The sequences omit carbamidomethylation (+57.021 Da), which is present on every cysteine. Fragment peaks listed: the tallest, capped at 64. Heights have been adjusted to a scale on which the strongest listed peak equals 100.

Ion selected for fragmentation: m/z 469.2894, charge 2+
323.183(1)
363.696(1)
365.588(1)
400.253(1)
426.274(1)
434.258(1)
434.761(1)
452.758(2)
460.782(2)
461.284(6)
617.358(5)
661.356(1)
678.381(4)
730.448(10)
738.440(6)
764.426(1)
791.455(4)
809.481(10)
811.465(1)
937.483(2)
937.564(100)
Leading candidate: KATK[hydroxyisobutyryl]YLK
ID confidence: highly likely
Calculated monoisotopic mass: 936.5644 Da
Share of listed intensity explained: 17%
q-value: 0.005
Peak identities: 738.440 -> y5, 809.481 -> y6, 678.381 -> b5, 791.455 -> b6, 661.356 -> b5-NH3, 460.782 -> precursor-NH3^2+

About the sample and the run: The sample material stems from Mus musculus. enzyme=trypsin. Instrument for these spectra: timsTOF Pro. Where isotope peaks gave a fragment's charge, it was converted to its singly charged m/z.